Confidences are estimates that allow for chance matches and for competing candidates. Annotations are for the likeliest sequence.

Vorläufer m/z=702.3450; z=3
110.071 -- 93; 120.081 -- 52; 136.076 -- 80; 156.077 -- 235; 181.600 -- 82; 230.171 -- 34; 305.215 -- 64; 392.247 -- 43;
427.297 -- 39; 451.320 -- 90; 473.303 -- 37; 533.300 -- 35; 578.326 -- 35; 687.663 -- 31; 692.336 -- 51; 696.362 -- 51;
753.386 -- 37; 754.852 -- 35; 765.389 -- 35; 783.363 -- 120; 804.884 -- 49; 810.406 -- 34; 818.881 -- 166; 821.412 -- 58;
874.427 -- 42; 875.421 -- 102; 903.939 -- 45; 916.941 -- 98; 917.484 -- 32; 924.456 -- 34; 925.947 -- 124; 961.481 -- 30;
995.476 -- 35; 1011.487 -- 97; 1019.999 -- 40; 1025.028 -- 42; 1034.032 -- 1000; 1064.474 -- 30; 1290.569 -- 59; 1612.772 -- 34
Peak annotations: none
Putative IDs: unknown

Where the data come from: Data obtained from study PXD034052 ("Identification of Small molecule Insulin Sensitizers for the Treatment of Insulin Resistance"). The analysed material came from Mus musculus. Sample details: multiplex: pooled TMTpro-16plex channels of mixed experimental conditions. Enzyme: trypsin. Acquired on Orbitrap Eclipse with HCD.